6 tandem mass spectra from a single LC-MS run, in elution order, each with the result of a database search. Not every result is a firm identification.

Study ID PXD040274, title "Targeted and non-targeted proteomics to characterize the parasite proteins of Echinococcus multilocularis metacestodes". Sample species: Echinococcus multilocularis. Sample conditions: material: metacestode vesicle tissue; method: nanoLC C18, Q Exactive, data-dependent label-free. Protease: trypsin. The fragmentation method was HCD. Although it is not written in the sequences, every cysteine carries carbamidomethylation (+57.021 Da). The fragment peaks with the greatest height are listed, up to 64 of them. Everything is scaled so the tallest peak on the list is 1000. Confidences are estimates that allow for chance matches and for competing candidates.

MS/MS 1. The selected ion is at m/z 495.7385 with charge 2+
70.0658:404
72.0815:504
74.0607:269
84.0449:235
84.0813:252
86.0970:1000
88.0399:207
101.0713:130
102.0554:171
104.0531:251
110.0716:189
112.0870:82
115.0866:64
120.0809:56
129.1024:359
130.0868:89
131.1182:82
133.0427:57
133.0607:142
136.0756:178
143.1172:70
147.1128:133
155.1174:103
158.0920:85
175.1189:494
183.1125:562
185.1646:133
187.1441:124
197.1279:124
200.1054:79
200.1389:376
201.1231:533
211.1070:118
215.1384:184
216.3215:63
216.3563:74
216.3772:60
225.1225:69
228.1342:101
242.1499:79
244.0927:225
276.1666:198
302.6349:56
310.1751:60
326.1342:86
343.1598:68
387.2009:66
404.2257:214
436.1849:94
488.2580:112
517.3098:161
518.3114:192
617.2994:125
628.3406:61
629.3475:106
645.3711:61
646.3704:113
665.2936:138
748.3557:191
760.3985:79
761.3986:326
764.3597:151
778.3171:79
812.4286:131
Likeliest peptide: ELMENAQR [60%]
Peak identities: 84.0449: immonium E-18, 86.0970: immonium L/I, 101.0713: immonium Q, 102.0554: a1, 104.0531: immonium M, 112.0870: immonium R-17, 158.0920: y1-17, 175.1189: y1, 215.1384: a2, 225.1225: b2-18, 488.2580: y4, 617.2994: y5
Probably mixed in: EVDQLQTR, charge 2, m/z 494.76; its peaks: 276.1666: y2, 404.2257: y3, 517.3098: y4, 645.3711: y5, 760.3985: y6

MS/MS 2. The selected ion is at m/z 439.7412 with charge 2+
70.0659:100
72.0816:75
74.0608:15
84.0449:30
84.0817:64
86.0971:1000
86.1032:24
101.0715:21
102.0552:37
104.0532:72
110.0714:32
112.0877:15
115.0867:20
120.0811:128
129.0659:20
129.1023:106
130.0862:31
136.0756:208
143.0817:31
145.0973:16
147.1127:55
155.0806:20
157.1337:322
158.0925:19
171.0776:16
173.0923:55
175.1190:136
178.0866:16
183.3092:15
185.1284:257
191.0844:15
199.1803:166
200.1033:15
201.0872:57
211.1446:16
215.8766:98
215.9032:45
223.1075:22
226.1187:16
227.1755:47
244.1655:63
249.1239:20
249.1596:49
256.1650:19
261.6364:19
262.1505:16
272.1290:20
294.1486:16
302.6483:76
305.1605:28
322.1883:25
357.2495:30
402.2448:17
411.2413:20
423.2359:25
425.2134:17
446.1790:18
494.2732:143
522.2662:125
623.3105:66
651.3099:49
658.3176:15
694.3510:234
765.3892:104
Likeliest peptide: LADFGLSR [40%] or LIEPYSR selected as M+1 [20%]
The fragments do not clearly separate these candidates.
Peak identities under the best match: 86.0971: immonium L/I, 112.0877: immonium R-17, 120.0811: immonium F, 157.1337: a2, 158.0925: y1-17, 175.1190: y1, 185.1284: b2, 262.1505: y2, 694.3510: y6, 765.3892: y7

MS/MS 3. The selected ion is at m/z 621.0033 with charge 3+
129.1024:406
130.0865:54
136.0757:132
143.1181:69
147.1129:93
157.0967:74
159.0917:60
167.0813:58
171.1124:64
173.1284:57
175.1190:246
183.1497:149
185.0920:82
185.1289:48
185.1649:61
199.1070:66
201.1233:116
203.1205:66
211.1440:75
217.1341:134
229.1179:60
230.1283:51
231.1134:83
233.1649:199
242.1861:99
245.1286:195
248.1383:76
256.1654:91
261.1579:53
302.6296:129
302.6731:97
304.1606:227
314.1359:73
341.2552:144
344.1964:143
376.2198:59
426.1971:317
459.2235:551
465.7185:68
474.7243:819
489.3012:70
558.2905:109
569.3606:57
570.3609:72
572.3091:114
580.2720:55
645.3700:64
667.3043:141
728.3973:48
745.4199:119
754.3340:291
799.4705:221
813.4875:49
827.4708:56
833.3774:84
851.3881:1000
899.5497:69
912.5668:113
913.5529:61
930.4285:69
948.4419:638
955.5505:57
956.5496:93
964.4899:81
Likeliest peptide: unknown
Part of the spectrum fits: LKVPFVDIPPSSFEER, charge 3, m/z 620.67; its peaks: 175.1190: y1, 242.1861: b2, 304.1606: y2, 341.2552: b3, 580.2720: y4, 667.3043: y5, 754.3340: y6, 799.4705: b7, 851.3881: y7, 948.4419: y8

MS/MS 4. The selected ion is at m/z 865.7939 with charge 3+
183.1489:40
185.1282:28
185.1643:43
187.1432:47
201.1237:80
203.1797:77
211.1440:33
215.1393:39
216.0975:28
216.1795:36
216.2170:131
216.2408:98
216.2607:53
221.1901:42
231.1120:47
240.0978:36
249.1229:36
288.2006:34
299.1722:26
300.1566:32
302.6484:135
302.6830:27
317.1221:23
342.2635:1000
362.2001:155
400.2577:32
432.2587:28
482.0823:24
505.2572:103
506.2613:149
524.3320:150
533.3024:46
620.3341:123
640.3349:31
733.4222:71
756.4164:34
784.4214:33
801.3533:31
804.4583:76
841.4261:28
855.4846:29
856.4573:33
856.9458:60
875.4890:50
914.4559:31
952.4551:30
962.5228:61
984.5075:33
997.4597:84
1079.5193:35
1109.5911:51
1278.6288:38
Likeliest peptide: no confident match

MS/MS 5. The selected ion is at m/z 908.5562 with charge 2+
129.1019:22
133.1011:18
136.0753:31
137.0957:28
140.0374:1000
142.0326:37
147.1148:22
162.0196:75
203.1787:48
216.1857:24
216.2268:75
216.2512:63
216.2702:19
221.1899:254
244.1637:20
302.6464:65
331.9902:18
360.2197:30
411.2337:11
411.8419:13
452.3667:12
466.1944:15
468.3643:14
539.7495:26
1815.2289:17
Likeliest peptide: none found

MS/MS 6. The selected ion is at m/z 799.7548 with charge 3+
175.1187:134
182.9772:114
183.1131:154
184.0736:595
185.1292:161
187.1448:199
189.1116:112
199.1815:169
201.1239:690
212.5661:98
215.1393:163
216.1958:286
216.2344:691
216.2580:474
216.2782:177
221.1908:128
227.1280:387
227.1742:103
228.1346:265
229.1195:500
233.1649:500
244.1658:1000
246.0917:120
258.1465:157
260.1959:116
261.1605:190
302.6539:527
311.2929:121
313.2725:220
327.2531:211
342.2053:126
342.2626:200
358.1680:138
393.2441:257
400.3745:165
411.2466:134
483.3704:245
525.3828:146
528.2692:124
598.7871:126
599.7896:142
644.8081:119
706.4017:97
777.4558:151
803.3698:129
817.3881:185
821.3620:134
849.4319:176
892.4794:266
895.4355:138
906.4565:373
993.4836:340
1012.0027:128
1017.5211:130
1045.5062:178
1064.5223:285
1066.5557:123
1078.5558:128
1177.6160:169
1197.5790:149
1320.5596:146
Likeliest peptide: no peptide assigned